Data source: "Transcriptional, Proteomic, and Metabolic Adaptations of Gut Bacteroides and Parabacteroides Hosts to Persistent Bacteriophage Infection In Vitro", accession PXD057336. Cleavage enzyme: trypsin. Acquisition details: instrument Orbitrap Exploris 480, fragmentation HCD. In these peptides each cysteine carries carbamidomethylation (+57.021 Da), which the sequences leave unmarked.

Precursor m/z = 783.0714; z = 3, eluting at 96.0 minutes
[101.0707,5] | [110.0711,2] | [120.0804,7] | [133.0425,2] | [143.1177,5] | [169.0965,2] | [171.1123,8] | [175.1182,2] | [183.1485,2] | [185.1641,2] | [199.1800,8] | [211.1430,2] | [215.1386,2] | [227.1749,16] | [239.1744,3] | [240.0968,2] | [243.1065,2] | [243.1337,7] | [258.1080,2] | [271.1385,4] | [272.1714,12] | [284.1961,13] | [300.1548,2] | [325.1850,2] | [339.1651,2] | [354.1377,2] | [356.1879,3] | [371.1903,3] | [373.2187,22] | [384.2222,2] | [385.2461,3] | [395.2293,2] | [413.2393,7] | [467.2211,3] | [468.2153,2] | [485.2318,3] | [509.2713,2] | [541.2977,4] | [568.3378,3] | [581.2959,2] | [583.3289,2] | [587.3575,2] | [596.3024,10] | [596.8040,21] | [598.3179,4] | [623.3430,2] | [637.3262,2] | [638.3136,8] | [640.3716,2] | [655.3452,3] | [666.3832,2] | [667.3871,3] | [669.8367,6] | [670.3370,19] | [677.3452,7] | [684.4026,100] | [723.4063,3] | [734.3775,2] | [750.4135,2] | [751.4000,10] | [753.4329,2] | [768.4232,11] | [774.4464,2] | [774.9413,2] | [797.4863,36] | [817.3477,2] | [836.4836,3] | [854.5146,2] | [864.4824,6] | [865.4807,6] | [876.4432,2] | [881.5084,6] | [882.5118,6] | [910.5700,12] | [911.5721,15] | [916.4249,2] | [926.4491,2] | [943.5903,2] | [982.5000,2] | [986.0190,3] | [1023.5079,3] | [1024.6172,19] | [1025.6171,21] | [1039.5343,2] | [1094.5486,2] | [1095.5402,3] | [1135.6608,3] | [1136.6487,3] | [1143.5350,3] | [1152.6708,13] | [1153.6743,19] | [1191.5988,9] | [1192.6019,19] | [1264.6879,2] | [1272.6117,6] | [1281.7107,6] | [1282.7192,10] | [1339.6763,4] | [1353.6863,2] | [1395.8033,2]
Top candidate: AAQLLNDLHVPFEMNALSAHR
Chance of being right: 90%
Modifications: none
Precursor error: +0.9 ppm
Explained intensity: 5%
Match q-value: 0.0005
Precursor neutral mass: 2346.192 Da
Explained peaks: 101.0707 is Imm-Q; 110.0711 is Imm-H; 120.0804 is Imm-F; 175.1182 is y1+; 271.1385 is b3+; 384.2222 is b4+; 583.3289 is y5+; 1094.5486 is y19-NH3++; 1272.6117 is y11+
Further peaks fit a co-eluting peptide: GLLEQNLLPTITPR, 2+, precursor 782.96. Ions: 171.1123 is b2+; 272.1714 is y2+; 284.1961 is b3+; 373.2187 is y3+; 413.2393 is b4+; 541.2977 is b5+; 684.4026 is y6+; 768.4232 is b7+; 797.4863 is y7+; 881.5084 is b8+; 910.5700 is y8+; 1024.6172 is y9+; 1152.6708 is y10+; 1281.7107 is y11+